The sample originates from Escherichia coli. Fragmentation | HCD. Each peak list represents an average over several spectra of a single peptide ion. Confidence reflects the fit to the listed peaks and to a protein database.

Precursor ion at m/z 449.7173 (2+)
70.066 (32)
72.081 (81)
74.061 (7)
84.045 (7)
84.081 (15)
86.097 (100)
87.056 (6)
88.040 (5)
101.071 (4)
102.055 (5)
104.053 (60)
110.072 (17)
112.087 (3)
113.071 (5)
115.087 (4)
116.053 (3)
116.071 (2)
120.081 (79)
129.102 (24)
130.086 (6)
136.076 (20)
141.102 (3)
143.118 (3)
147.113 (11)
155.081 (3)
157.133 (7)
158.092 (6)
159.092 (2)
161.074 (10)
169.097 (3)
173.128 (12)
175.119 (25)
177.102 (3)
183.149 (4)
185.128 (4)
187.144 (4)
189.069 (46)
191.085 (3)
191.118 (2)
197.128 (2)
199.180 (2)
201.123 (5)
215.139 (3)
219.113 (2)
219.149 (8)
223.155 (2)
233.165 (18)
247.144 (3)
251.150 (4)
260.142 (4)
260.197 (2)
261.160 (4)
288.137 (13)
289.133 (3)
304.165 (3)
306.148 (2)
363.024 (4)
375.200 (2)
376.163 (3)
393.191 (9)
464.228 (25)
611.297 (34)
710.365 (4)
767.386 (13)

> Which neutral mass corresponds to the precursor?
897.420 Da, from (m/z − 1.00728) × 2.

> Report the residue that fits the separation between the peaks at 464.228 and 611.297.
gap=147.069; residue=phenylalanine (F); residue mass=147.068

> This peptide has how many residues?
8 residues in total.

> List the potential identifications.
1) MGVFASMR - very high

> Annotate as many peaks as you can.
mz,ion
72.081,imm. V
104.053,imm. M
112.087,imm. R-NH3
120.081,imm. F
158.092,y1-NH3
161.074,a2
175.119,y1
189.069,b2
191.118,internal-FA-CO
219.113,internal-FA
219.149,internal-VF-CO
247.144,internal-VF
260.142,a3
288.137,b3
289.133,y2-NH3
304.165,internal-GVF
306.148,internal-FAS
375.200,internal-GVFA
376.163,y3-NH3
393.191,y3
464.228,y4
611.297,y5
710.365,y6
767.386,y7

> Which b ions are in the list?
b2 and b3.

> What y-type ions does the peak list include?
y1, y3, y4, y5, y6 and y7.